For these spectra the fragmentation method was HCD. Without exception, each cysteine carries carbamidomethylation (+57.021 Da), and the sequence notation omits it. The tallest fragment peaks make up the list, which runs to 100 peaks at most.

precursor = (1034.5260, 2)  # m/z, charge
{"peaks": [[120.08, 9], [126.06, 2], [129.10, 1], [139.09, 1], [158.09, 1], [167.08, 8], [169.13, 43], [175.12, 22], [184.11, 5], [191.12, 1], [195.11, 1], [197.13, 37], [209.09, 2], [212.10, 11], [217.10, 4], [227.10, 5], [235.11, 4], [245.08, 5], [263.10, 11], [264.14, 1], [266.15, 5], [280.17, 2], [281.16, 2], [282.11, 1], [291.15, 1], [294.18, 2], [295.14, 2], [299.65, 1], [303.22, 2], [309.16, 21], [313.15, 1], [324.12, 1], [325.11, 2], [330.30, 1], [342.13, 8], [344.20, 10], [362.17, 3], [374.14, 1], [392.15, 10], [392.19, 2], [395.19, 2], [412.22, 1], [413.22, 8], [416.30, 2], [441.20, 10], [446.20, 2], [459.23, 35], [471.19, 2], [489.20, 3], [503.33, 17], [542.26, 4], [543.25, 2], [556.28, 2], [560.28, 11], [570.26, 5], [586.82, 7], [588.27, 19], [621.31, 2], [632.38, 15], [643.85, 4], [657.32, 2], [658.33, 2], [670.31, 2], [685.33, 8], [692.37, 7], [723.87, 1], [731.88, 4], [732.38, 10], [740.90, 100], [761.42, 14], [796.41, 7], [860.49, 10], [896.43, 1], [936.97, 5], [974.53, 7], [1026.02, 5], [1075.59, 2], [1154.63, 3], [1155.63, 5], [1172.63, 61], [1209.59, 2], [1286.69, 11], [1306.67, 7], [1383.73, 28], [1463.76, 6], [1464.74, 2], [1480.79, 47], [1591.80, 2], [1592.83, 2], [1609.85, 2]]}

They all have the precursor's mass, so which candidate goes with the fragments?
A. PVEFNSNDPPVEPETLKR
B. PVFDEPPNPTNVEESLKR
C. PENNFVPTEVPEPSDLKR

B fits best. Compare the matched b and y ions: 4 for A, 24 for B and 4 for C.

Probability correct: 99%
Peak assignments: imm F (120.08); y1-NH3 (158.09); a2 (169.13); y1 (175.12); internal-PN-CO (184.11); internal-PP (195.11); b2 (197.13); internal-EP-H2O (209.09); internal-PN (212.10); internal-EP (227.10); internal-FD-CO (235.11); internal-DE (245.08); internal-FD (263.10); internal-NPT-H2O (295.14); y2 (303.22); internal-PPN (309.16); internal-NPT (313.15); internal-DEP-H2O (324.12); internal-DEP (342.13); b3 (344.20); internal-VFD (362.17); internal-FDE-H2O (374.14); internal-FDE (392.15); internal-PTNV (412.22); y3 (416.30); b4 (459.23); internal-FDEP (489.20); y4 (503.33); a5 (560.28); b5-H2O (570.26); y10²⁺ (586.82); b5 (588.27); internal-PPNPTN (621.31); y5 (632.38); y11²⁺ (643.85); internal-PTNVEE (670.31); b6 (685.33); y12²⁺ (692.37); y13-H2O²⁺ (731.88); y13-NH3²⁺ (732.38); y13²⁺ (740.90); y6 (761.42); y14-H2O²⁺ (796.41); y7 (860.49); b8 (896.43); y8 (974.53); prec-NH3²⁺ (1026.02); y9 (1075.59); y10-H2O (1154.63); y10 (1172.63); y11 (1286.69); y12 (1383.73); y13-NH3 (1463.76); y13 (1480.79); y14-H2O (1591.80); y14 (1609.85)